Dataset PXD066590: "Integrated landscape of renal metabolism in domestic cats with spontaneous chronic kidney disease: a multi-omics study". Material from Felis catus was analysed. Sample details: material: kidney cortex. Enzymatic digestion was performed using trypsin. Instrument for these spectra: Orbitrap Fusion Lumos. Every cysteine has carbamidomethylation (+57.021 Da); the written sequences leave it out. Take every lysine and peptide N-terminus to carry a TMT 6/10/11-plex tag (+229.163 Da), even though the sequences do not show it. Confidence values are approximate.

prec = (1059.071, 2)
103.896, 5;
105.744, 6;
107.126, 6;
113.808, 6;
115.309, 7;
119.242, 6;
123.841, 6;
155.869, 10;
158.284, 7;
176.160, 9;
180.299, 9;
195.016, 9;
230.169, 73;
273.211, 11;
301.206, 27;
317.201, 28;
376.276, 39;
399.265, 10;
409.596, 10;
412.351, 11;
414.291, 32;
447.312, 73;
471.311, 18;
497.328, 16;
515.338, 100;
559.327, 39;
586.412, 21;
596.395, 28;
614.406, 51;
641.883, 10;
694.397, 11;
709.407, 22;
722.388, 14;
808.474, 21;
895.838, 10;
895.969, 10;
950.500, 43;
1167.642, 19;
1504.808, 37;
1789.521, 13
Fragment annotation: {"376.28": "y1 +K", "447.31": "y2 +A", "1167.64": "y8", "317.20": "b1 +S", "559.33": "b3 +LE", "722.39": "b4 +Y", "950.50": "b6 +LD", "694.40": "a4", "230.17": "intact tag"}
Best hit: SLEYLDLSFNQMAK
Estimated probability: 0.90
Modified residues: only the fixed ones
Formula: C90[13C]8H155N19[15N]2O28S
Intensity explained: 38%
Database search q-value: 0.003
Taxon: Felis catus
Measured neutral mass: 2116.127 Da
Order taken from the database: L2-E3, L5-D6, L7-M12